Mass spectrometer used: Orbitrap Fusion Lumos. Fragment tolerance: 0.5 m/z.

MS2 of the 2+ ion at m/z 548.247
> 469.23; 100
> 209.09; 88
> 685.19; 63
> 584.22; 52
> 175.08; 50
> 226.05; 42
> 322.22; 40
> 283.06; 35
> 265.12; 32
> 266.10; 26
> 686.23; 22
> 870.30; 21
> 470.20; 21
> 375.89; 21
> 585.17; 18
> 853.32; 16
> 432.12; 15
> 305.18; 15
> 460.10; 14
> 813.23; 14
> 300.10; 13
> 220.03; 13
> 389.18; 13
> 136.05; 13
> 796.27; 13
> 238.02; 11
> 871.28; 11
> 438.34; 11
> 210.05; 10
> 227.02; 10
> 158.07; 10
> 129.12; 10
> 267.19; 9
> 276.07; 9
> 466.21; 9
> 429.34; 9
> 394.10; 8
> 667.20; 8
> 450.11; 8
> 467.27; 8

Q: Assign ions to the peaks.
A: 158.07 (y1-NH3), 175.08 (y1), 209.09 (b2-NH3), 226.05 (b2), 265.12 (b3-H2O), 283.06 (b3), 305.18 (y2-NH3), 322.22 (y2), 394.10 (b4-NH3), 469.23 (y3), 470.20 (y3 isotope), 584.22 (y4), 585.17 (y4 isotope), 685.19 (y5), 686.23 (y5 isotope), 813.23 (y6), 853.32 (y7-NH3), 870.30 (y7), 871.28 (y7 isotope)

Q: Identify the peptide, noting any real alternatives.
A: [-17.0265]-QNGQTDFFR
Certainty: 0.99

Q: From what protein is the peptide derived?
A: Tenascin-R (Tnr, Q05546), residues 1182 to 1190.

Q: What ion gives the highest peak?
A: m/z 469.23 = y3; the last 3 residues (FFR), charge 1+.